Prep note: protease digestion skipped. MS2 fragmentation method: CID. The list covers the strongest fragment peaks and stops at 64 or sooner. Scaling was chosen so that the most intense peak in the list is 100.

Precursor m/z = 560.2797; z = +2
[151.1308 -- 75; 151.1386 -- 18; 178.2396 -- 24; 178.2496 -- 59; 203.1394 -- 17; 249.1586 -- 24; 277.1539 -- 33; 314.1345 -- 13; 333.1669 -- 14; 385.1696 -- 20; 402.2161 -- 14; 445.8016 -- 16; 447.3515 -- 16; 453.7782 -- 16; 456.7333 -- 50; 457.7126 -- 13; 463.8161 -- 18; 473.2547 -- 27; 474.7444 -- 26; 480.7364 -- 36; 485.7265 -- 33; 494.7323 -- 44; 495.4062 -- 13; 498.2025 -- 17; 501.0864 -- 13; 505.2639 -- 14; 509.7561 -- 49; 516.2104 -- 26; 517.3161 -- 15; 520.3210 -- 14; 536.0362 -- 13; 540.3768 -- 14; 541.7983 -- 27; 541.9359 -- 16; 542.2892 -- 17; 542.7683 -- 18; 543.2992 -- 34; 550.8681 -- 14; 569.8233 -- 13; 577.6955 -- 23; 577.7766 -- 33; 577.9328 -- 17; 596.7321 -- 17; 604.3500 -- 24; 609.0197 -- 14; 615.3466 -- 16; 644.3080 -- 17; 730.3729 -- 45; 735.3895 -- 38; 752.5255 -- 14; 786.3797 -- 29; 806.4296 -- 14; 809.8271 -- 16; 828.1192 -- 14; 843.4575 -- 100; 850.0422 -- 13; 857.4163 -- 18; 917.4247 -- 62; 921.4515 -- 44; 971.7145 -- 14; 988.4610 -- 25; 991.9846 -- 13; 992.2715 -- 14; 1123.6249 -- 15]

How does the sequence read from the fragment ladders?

The precursor ion (m/z 560.2797, charge 2+) has a neutral mass of 1118.545 Da.

We read the y series from the C-terminus, starting from water plus a proton (19.018):
y2 203.1394: +184.1216 = possibly A + L/I (order not shown)
y ion 604.3500: +401.2106 = an unassigned stretch
y ion 735.3895: +131.0395 = M
y ion 806.4296: +71.0401 = A
y ion 921.4515: +115.0219 = D
Taking the last y ion from MH+ leaves 198.10 = possibly P + T (order not shown)

b series, read from the N-terminus, starting from a proton (1.007):
b ion 314.1345: +313.1272 = an unassigned stretch
b ion 385.1696: +71.0351 = A
b ion 516.2104: +131.0408 = M
b ion 644.3080: +128.0976 = K
b ion 786.3797: +142.0717 = perhaps A + A
b ion 917.4247: +131.0450 = M
b ion 988.4610: +71.0363 = A
The whole peptide (MH+ - H2O) lies 113.08 above the last b ion, matching L/I

These singly charged ions give only part of the sequence: [gap 198.10]DAMK[gap 142.0717]MAL. L = Leu or Ile.

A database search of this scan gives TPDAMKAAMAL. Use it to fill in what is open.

Gap 198.10 -> TP (198.100)
Gap 142.0717 -> AA (142.074)
Calculated mass 1118.546 Da; observed 1118.545 Da.

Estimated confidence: high
Peak annotations: 203.1394 -> y2; 314.1345 -> b3; 385.1696 -> b4; 402.2161 -> internal AMKA; 485.7265 -> b10-H2O^2; 494.7323 -> b10^2; 498.2025 -> b5-H2O; 509.7561 -> y10^2; 516.2104 -> b5; 604.3500 -> y6; 644.3080 -> b6; 735.3895 -> y7; 786.3797 -> b8; 806.4296 -> y8; 917.4247 -> b9; 921.4515 -> y9; 988.4610 -> b10